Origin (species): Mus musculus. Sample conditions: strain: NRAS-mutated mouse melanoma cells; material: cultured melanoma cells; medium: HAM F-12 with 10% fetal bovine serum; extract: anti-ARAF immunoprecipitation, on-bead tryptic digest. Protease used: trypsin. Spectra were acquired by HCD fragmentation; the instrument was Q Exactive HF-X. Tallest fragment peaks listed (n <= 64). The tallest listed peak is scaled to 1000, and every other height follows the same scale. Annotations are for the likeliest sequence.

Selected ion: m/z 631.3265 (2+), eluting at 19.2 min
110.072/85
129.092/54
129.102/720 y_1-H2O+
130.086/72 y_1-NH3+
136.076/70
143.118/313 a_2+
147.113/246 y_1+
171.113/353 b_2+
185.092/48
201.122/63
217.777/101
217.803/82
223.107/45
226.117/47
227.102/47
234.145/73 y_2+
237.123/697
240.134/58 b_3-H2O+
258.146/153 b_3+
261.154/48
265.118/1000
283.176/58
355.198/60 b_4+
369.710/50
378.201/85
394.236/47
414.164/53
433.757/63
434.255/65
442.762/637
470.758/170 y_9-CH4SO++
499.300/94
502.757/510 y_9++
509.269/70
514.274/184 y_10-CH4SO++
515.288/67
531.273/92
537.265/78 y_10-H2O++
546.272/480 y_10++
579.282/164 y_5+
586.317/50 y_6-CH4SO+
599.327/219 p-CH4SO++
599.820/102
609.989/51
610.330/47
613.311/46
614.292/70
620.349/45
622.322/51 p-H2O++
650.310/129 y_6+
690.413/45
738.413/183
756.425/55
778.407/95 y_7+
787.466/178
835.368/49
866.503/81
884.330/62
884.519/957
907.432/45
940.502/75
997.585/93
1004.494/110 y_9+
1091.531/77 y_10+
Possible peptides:
- AVSPEKAPM(+15.99)TSK [95%]
Molecular formula: C53H92N14O19S; Theoretical neutral mass: 1260.6384 Da; Precursor mass error: +0.0 ppm; Cleavages seen: 8 of 11; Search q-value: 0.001; Protein's organism: Mus musculus; Specificity: one end was not made by the enzyme; Order not fixed by the main ion series: A1-V2, P8-T10